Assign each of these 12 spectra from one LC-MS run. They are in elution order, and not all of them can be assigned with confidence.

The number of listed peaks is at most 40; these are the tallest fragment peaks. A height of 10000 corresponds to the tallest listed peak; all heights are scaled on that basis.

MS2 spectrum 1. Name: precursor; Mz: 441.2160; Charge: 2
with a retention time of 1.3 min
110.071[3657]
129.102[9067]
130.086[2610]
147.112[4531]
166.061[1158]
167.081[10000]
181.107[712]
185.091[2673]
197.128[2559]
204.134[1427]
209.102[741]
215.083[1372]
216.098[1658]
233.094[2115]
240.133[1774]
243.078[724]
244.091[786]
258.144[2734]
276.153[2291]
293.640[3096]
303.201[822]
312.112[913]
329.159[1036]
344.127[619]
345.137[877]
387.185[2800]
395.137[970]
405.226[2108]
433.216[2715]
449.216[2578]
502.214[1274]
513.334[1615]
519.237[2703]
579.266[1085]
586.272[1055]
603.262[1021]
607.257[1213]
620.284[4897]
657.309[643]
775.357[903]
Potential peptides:
1) [-18.0106]-ELAHC[+71.0371]QK: 40%
Assigned peaks:
147.11,y1
449.22,y3
586.27,y4
293.64,y4^2
657.31,y5
329.16,y5^2
433.22,b4
607.26,b5
129.10,y1-18
130.09,y1-17
258.14,y2-17
197.13,a2
579.27,a5
110.07,immonium H

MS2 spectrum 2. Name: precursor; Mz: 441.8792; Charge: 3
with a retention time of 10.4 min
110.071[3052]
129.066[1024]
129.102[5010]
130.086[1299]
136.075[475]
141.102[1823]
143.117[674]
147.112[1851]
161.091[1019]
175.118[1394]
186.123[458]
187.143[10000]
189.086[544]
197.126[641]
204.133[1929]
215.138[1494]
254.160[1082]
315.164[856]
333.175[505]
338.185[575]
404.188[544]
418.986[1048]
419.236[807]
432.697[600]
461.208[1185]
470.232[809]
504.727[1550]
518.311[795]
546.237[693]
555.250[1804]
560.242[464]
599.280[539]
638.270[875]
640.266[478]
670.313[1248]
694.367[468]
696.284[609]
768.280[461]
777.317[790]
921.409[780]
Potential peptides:
1) TLTSGGHAEHEGK: 99%
Modified residues: none | Chemical formula: C54H86N18O21 | Precursor mass error: -4.3 ppm | Bond coverage: 11 of 12
Assigned peaks:
147.11,y1
204.13,y2
333.18,y3
470.23,y4
599.28,y5
670.31,y6
404.19,y7^2
432.70,y8^2
921.41,y9
461.21,y9^2
504.73,y10^2
555.25,y11^2
215.14,b2
129.10,y1-18
130.09,y1-17
186.12,y2-18
315.16,y3-18
546.24,y11-18^2
197.13,b2-18
187.14,a2
161.09,internal TS-28
189.09,internal TS
110.07,immonium H

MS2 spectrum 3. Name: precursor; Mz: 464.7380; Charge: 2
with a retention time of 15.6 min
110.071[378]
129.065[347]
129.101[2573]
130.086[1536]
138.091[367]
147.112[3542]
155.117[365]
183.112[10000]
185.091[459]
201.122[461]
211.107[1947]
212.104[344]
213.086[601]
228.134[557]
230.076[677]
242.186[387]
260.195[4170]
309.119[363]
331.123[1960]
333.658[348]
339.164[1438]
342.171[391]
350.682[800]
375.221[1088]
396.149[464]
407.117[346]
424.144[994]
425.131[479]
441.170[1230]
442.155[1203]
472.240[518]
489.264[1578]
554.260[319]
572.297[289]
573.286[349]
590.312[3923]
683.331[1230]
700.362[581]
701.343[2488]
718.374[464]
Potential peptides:
1) [Glu->pyro-Glu]-EVQTNDLK: 75%
Assigned peaks:
147.11,y1
260.20,y2
375.22,y3
489.26,y4
590.31,y5
718.37,y6
211.11,b2
339.16,b3
554.26,b5
129.10,y1-18
130.09,y1-17
242.19,y2-18
472.24,y4-17
572.30,y5-18
573.29,y5-17
700.36,y6-18
701.34,y6-17
350.68,y6-18^2
183.11,a2
228.13,internal VQ
230.08,internal ND
331.12,internal TND

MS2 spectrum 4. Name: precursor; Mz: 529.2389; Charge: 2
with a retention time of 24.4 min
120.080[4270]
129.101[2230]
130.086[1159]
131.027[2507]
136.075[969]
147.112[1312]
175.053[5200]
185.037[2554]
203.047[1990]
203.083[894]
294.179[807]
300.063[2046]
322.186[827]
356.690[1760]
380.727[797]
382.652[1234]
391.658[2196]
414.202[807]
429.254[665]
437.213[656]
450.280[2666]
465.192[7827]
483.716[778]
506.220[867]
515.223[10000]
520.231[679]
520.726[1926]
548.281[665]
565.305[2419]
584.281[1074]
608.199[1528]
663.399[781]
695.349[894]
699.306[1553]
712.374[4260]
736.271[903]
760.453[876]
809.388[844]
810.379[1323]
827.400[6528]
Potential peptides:
1) M[Oxidation]T[Dehydrated]DFDRFK: 90%
Modified residues: oxidation on M1 and dehydration on T2 | Chemical formula: C47H68N12O14S | Precursor mass error: -6.3 ppm | Bond coverage: 6 of 7
Assigned peaks:
147.11,y1
294.18,y2
450.28,y3
565.31,y4
712.37,y5
356.69,y5^2
827.40,y6
414.20,y6^2
608.20,b5
382.65,b6^2
129.10,y1-18
130.09,y1-17
548.28,y4-17
695.35,y5-17
809.39,y6-18
810.38,y6-17
203.08,a2
520.23,parent-18^2
520.73,parent-17^2
120.08,immonium F

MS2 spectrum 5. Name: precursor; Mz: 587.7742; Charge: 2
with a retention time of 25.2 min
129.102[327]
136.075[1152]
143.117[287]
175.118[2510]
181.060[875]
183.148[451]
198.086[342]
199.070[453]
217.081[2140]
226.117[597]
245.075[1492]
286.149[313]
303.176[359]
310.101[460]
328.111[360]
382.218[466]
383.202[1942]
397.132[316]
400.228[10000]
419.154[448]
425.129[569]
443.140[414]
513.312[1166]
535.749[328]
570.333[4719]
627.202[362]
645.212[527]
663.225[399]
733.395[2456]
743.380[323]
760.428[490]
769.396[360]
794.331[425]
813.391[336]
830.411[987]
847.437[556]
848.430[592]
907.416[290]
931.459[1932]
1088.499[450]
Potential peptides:
1) DET[Dehydrated]NYGIPQR: 85%
Modified residues: dehydration on T3 | Chemical formula: C50H75N15O18 | Precursor mass error: -6.5 ppm | Bond coverage: 8 of 9
Assigned peaks:
175.12,y1
303.18,y2
400.23,y3
513.31,y4
570.33,y5
733.40,y6
847.44,y7
245.08,b2
328.11,b3
286.15,y2-17
382.22,y3-18
383.20,y3-17
830.41,y7-17
310.10,b3-18
425.13,b4-17
645.21,b6-17
217.08,a2
198.09,internal T[Dehydrated]N
226.12,internal PQ
136.08,immonium Y

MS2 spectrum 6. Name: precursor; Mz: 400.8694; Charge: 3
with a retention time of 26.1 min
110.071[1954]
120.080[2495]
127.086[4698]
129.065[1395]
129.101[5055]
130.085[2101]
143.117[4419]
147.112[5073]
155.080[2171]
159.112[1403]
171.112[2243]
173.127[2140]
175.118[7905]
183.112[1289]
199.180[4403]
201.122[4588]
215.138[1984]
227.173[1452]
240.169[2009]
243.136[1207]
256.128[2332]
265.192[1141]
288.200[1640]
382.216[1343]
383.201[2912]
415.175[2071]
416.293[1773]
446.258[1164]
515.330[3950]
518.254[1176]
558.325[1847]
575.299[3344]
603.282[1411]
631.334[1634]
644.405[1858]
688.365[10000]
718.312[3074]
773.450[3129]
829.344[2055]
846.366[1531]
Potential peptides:
1) AGIIQDTW[Dioxidation]HK: 85%
Modified residues: dioxidation on W8 | Chemical formula: C53H81N15O17 | Precursor mass error: -5.9 ppm | Bond coverage: 5 of 9
Assigned peaks:
147.11,y1
603.28,y4
718.31,y5
846.37,y6
129.07,b2
129.10,y1-18
130.09,y1-17
829.34,y6-17
415.18,y6-17^2
110.07,immonium H

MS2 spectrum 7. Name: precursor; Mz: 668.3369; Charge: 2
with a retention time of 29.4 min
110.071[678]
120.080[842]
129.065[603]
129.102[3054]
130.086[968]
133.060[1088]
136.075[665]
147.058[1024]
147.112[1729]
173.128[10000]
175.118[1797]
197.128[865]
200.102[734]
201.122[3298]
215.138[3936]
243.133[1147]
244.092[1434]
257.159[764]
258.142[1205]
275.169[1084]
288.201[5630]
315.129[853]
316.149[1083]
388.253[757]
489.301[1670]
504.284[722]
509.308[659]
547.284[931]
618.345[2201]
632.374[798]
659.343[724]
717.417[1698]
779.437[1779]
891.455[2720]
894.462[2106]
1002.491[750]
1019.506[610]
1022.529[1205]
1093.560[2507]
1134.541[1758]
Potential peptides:
1) SLDQC[+71.0371]VETLQK selected as M+1: 90%
Assigned peaks:
147.11,y1
275.17,y2
388.25,y3
489.30,y4
618.35,y5
717.42,y6
891.46,y7
1019.51,y8
1134.54,y9
201.12,b2
316.15,b3
129.10,y1-18
130.09,y1-17
257.16,y2-18
258.14,y2-17
1002.49,y8-17
173.13,a2
197.13,internal TL-18
215.14,internal TL
244.09,internal DQ

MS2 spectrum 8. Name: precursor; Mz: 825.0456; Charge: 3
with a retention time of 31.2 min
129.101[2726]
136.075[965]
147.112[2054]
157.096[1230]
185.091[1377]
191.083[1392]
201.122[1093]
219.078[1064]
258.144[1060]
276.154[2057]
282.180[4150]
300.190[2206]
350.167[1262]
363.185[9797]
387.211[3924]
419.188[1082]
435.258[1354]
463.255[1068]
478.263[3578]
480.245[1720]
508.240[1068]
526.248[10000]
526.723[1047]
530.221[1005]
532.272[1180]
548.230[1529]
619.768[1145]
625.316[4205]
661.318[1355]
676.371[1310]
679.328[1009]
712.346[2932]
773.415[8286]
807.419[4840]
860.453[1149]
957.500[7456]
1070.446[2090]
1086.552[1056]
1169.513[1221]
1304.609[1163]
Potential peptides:
1) GQTHSAGTN[Deamidated]GTGVSMEPSPPTPSFK: 75%
Assigned peaks:
147.11,y1
478.26,y4
773.42,y7
387.21,y7^2
860.45,y8
957.50,y9
1304.61,y12
1070.45,b12
1169.51,b13
129.10,y1-18
526.72,b12-18^2
619.77,b14-18^2
258.14,internal TGV
480.25,internal PSPPT

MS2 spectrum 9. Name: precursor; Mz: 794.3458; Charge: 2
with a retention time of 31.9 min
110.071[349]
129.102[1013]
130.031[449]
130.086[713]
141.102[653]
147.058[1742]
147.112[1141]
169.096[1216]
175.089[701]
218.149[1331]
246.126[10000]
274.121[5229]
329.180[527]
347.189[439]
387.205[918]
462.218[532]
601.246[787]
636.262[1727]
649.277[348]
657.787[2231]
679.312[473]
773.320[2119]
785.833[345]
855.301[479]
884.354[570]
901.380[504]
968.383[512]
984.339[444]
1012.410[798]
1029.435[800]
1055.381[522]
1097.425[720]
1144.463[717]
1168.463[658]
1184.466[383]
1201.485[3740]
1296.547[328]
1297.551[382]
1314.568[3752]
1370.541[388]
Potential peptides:
1) C[+71.0371]VLGDQQHC[+71.0371]DEAK: 90%
Assigned peaks:
147.11,y1
218.15,y2
347.19,y3
462.22,y4
636.26,y5
773.32,y6
901.38,y7
1029.44,y8
1144.46,y9
1201.49,y10
601.25,y10^2
1314.57,y11
657.79,y11^2
274.12,b2
387.21,b3
1370.54,b11
129.10,y1-18
130.09,y1-17
329.18,y3-18
884.35,y7-17
1012.41,y8-17
1184.47,y10-17
1296.55,y11-18
1297.55,y11-17
649.28,y11-17^2
147.06,a1
246.13,a2
785.83,parent-17^2
110.07,immonium H

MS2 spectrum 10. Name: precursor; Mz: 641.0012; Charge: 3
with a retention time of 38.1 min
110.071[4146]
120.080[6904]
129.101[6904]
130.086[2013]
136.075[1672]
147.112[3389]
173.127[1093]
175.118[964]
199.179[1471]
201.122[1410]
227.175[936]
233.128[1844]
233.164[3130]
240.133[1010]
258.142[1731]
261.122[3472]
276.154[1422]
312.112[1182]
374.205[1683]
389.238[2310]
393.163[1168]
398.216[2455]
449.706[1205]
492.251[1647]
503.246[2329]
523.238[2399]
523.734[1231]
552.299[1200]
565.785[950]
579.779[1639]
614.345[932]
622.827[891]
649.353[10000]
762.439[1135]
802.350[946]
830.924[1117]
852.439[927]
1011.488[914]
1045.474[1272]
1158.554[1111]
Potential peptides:
1) FLHC[+71.0371]TEKDLIPYLEK selected as M+1: 90%
Assigned peaks:
147.11,y1
276.15,y2
389.24,y3
552.30,y4
649.35,y5
762.44,y6
398.22,b3
802.35,b6
1045.47,b8
523.24,b8^2
1158.55,b9
579.78,b9^2
129.10,y1-18
130.09,y1-17
258.14,y2-18
233.16,a2
199.18,internal LI-28
227.18,internal LI
233.13,internal PY-28
261.12,internal PY
312.11,internal HC[+71.0371]
374.21,internal IPY
503.25,internal PYLE
110.07,immonium H
120.08,immonium F
136.08,immonium Y

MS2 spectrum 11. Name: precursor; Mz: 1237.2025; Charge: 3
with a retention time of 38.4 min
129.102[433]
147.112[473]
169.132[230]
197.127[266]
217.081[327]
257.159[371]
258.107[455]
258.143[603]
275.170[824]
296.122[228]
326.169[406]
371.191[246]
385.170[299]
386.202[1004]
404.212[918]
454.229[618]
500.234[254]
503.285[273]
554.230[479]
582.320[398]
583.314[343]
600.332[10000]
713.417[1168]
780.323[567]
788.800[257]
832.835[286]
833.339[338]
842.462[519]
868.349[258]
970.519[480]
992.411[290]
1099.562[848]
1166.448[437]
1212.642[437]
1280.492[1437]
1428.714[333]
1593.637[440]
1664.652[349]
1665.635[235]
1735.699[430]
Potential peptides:
1) N[+0.9840]GFPHPEPDC[+71.0371]NPSEAASEESNSEIEQEIPVEQK: 90%
Assigned peaks:
147.11,y1
275.17,y2
404.21,y3
503.29,y4
600.33,y5
713.42,y6
842.46,y7
970.52,y8
1099.56,y9
1212.64,y10
1428.71,y12
554.23,b5
780.32,b7
992.41,b9
1166.45,b10
1280.49,b11
1593.64,b14
1664.65,b15
832.84,b15^2
1735.70,b16
868.35,b16^2
129.10,y1-18
257.16,y2-18
258.14,y2-17
386.20,y3-18
582.32,y5-18
583.31,y5-17
788.80,b14-17^2
169.13,internal PV-28
197.13,internal PV
217.08,internal SE
258.11,internal EQ
326.17,internal PVE
371.19,internal IEQ
385.17,internal PSEA
454.23,internal PVEQ
500.23,internal EIEQ
833.34,b15^2 iso1

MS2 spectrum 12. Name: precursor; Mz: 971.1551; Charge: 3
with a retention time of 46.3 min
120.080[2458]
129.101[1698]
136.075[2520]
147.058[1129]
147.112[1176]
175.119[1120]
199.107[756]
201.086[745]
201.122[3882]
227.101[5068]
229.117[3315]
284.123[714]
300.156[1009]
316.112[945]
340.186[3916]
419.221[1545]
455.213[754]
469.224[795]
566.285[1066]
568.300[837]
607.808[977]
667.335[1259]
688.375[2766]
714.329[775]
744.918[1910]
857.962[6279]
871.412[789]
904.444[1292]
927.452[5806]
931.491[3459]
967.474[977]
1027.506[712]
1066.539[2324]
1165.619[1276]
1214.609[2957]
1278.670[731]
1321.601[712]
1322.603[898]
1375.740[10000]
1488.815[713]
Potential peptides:
1) LSSGEGPTLANVSELELPADPKW[Oxidation]ELSR: 35%
Assigned peaks:
175.12,y1
931.49,y7
1214.61,y10
607.81,y10^2
904.44,y25^3
201.12,b2
1027.51,b11

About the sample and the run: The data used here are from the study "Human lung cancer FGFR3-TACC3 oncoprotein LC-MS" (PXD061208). Sample source (organism): Homo sapiens. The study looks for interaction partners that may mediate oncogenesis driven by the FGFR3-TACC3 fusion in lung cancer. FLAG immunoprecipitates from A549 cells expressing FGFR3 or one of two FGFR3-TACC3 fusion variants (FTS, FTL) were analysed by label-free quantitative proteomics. Sample conditions: strain: A549; material: cell lysate immunoprecipitate; extract: anti-FLAG immunoprecipitation. The proteins had been digested by trypsin. Run on Orbitrap Exploris 480, fragmented with HCD.